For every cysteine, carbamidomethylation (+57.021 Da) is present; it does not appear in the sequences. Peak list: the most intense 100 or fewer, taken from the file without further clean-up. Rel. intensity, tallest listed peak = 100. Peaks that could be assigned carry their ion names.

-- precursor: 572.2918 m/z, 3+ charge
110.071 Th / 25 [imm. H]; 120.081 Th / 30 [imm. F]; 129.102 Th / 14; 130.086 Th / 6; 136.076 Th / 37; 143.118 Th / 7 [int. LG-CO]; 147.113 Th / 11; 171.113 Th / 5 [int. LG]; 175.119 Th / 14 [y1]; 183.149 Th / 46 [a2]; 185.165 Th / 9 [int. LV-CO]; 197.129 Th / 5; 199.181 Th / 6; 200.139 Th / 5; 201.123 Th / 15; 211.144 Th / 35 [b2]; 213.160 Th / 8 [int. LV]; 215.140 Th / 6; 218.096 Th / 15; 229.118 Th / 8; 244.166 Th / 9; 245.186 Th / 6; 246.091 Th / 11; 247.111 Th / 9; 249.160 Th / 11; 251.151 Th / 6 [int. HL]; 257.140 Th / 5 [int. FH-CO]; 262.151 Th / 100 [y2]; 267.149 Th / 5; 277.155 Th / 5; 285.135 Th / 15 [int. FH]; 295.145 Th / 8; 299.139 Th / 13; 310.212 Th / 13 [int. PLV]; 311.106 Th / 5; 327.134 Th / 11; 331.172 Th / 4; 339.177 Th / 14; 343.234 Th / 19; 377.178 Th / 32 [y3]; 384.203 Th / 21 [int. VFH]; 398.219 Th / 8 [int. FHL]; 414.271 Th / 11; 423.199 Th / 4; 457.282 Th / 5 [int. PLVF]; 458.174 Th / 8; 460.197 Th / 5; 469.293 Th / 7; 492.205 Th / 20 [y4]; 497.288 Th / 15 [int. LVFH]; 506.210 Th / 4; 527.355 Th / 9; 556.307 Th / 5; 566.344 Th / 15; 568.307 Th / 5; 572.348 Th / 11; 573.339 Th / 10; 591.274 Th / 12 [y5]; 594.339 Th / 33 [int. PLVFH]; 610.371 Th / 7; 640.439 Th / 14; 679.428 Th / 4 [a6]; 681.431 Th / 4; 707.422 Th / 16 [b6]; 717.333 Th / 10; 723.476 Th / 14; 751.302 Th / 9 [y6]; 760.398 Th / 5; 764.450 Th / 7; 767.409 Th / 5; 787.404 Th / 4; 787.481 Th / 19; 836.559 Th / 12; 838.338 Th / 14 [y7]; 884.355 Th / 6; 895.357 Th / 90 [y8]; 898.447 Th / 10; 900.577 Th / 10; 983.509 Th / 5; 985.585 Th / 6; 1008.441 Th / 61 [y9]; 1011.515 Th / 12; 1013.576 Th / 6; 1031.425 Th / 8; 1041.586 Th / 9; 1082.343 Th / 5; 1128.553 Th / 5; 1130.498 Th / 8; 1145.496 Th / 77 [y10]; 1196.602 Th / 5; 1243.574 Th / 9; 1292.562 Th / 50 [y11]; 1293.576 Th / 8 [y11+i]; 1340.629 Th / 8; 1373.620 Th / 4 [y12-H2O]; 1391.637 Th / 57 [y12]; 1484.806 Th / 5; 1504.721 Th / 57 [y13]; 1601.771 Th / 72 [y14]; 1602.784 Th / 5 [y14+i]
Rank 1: LPLVFHLGSCVDN[+0.9840]SR
Confidence: near certain, 99%
Modifications: deamidation on N13
Chemical formula: C75H119N21O23S
Monoisotopic mass: 1713.8508 Da
Error: +1.6 ppm
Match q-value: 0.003
Residues the ladder does not order: none

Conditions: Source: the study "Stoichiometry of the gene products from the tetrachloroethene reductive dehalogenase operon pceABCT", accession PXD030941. Peptides were produced with trypsin as the protease. Which instrument? Orbitrap Exploris 480.